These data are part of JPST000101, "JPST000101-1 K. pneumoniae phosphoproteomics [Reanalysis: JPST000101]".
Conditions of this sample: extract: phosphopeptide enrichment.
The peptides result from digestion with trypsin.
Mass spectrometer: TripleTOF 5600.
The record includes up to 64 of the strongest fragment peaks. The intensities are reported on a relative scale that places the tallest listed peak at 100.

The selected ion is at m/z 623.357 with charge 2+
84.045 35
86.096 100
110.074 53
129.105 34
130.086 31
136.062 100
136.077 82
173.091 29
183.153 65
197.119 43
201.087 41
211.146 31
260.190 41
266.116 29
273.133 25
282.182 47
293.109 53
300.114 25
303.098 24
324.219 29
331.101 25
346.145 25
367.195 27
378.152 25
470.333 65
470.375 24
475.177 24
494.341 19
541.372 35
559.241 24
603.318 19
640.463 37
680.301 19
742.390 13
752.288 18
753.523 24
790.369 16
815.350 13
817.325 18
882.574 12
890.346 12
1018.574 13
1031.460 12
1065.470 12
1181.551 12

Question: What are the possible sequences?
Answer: {"EAYELVAPILK": "very strong, 99%"}

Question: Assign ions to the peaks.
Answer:
imm. E-H2O: 84.05
imm. L/I: 86.10
y1-NH3: 130.09
imm. Y: 136.08
a2: 173.09
b2: 201.09
int(API): 282.18
b3-H2O: 346.15
y4: 470.33
b4-H2O: 475.18
y5: 541.37
y7: 753.52
y8: 882.57

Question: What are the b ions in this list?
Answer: b2.

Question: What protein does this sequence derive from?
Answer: 6-phosphogluconate dehydrogenase, decarboxylating (gnd, P41576), residues 147 to 157 (shared; other genes: 7).